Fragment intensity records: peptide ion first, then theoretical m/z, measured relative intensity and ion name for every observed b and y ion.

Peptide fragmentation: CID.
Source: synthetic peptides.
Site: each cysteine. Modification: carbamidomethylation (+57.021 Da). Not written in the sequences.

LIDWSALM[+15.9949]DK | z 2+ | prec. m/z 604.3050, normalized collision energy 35
227.175	15	b2+
262.140	5	y2+
340.668	1	y6++
342.202	13	b3+
409.175	10	y3+
433.707	2	y7++
491.221	12	y8++
522.259	11	y4+
528.282	9	b4+
547.763	4	y9++
593.296	17	y5+
615.314	4	b5+
680.328	29	y6+
686.351	6	b6+
799.435	6	b7+
866.408	22	y7+
946.470	6	b8+
981.435	100	y8+
1061.497	8	b9+
1094.519	2	y9+

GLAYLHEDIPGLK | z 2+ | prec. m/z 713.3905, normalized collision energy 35
242.150	7	b3+
260.197	2	y2+
317.218	4	y3+
405.213	11	b4+
414.271	71	y4+
454.745	18	y8++
511.287	11	y9++
518.297	8	b5+
527.355	47	y5+
583.796	7	b11++
592.819	33	y10++
628.338	38	y11++
640.338	4	b12++
642.382	18	y6+
655.356	24	b6+
684.880	2	y12++
771.425	42	y7+
784.399	15	b7+
899.426	54	b8+
908.484	100	y8+
1012.510	75	b9+
1021.568	36	y9+
1109.563	3	b10+
1166.584	6	b11+
1184.631	8	y10+
1255.668	4	y11+
1279.668	16	b12+

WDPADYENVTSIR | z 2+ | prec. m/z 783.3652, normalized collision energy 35
375.235	3	y3+
476.283	8	y4+
575.351	2	y5+
585.230	3	b5+
632.812	100	y11++
689.394	8	y6+
690.326	5	y12++
748.294	4	b6+
818.437	6	y7+
877.336	3	b7+
981.500	8	y8+
1090.448	4	b9+
1096.527	5	y9+
1167.564	2	y10+
1191.495	3	b10+
1264.617	12	y11+

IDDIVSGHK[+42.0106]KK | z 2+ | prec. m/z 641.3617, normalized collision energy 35
229.118	6	b2+
275.208	3	y2+
344.145	41	b3+
363.716	3	y6++
413.251	10	y7++
445.313	14	y3+
457.229	13	b4+
469.793	32	y8++
527.306	100	y9++
556.298	29	b5+
568.309	8	b10++
582.372	11	y4+
584.820	25	y10++
700.351	1	b7+
726.426	85	y6+
825.494	62	y7+
837.410	7	b8+
938.578	5	y8+
1007.516	13	b9+
1053.605	5	y9+
1135.611	24	b10+
1168.632	2	y10+

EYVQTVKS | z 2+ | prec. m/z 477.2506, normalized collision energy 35
234.145	46	y2+
293.113	8	b2+
331.198	17	y6++
333.213	17	y3+
392.182	8	b3+
412.729	4	y7++
424.729	54	b7++
434.261	100	y4+
562.320	62	y5+
661.388	25	y6+
720.356	17	b6+
848.451	8	b7+

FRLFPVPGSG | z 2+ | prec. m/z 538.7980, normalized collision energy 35
317.146	77	y4+
429.255	3	b7++
501.282	18	b9++
513.267	8	y6+
564.329	9	b4+
760.450	100	b6+
914.525	1	b8+

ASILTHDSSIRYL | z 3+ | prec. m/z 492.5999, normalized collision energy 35
159.076	4	b2+
272.160	4	b3+
326.195	1	y5++
369.711	2	y6++
385.245	6	b4+
413.209	4	b8++
427.224	4	y7++
451.266	4	y3+
456.725	4	b9++
486.292	5	b5+
546.278	45	y9++
564.350	5	y4+
602.820	53	y10++
623.351	1	b6+
651.382	6	y5+
659.362	100	y11++
672.849	44	b12++
702.878	15	y12++
738.414	2	y6+
853.441	2	y7+